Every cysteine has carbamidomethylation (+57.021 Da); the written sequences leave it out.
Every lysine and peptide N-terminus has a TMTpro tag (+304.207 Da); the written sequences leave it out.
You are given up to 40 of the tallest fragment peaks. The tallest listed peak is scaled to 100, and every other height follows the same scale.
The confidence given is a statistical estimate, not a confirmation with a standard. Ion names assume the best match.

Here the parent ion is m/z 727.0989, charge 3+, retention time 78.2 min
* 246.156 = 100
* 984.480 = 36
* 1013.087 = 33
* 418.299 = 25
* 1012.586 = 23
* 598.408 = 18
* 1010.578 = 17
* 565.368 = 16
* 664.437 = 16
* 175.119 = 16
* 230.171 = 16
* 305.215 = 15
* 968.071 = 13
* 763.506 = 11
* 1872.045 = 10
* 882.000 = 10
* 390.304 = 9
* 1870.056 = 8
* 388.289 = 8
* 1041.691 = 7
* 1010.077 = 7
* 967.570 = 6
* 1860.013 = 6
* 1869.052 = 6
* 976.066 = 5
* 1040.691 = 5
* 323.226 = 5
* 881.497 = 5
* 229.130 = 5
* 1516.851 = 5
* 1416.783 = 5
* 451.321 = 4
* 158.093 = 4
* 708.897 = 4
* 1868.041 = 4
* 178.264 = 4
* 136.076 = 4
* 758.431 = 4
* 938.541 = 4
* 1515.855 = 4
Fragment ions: 175.119 y(1); 246.156 y(2); 984.480 y(8); 1416.783 y(9); 708.897 y(9) 2+; 1515.855 y(10); 758.431 y(10) 2+; 881.497 y(12) 2+; 418.299 b(1); 565.368 b(2); 664.437 b(3); 763.506 b(4); 598.408 b(5) 2+; 967.570 b(11) 2+; 158.093 y(1)-NH3; 229.130 y(2)-NH3; 390.304 a(1); 136.076 Y immonium; 305.215 whole tag; 882.000 y(12) 2+ M+1; 1516.851 y(10) M+1
Sequence: LFVVKPSLYYDAR
Reliability: 0.99
Modified residues: only the fixed ones
Elemental formula: C92[13C]14H165N19[15N]4O25
Theoretical neutral mass: 2178.2698 Da
Intensity explained: 63%
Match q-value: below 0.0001
Species: Mus musculus
Stretches of unproven order: P6-D11

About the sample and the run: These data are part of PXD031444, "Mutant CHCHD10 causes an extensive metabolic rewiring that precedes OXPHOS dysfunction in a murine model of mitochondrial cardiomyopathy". Source organism: Mus musculus. Sample details: material: heart. Enzyme used for proteolysis: trypsin. Acquisition: HCD on Orbitrap Fusion Lumos.